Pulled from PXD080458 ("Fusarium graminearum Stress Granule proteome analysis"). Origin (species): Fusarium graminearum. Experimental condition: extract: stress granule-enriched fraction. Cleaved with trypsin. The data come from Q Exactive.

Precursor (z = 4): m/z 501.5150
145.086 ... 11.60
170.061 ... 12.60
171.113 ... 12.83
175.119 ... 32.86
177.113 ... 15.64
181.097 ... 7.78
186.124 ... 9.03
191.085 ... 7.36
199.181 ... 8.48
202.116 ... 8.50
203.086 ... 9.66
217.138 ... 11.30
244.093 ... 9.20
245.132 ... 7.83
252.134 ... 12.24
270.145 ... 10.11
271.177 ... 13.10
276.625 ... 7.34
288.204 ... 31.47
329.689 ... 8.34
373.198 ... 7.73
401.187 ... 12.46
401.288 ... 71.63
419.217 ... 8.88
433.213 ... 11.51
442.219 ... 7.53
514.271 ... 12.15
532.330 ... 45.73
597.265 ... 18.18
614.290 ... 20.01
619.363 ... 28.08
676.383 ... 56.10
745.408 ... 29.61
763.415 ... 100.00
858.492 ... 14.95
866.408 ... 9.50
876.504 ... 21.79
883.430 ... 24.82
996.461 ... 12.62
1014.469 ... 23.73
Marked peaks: {"175.119": "y1", "288.204": "y2", "401.288": "y3", "532.330": "y4", "619.363": "y5", "676.383": "y6", "763.415": "y7", "876.504": "y8", "186.124": "b2", "614.290": "b6", "883.430": "b9", "442.219": "b9^2+", "1014.469": "b10", "271.177": "y2-17", "329.689": "y6-18^2+", "745.408": "y7-18", "858.492": "y8-18", "597.265": "b6-17", "866.408": "b9-17", "433.213": "b9-18^2+", "996.461": "b10-18", "203.086": "internal-AM", "217.138": "internal-ML-28", "244.093": "internal-DQ", "245.132": "internal-ML", "252.134": "internal-PTA-18", "270.145": "internal-PTA", "401.187": "internal-PTAM", "514.271": "internal-PTAML"}
Proposed peptide: GKDQANPTAMLLSGSMLLR
Estimated confidence: 0.99
PTMs: none | Error: -1.5 ppm | Bond coverage: 12 of 18 | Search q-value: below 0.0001 | Source protein: Isocitrate dehydrogenase [NAD] subunit 1, mitochondrial (FUG_LOCUS18700, A0A2H3GY98) | Stretches of unproven order: G1-K2, D3-N6, P7-A9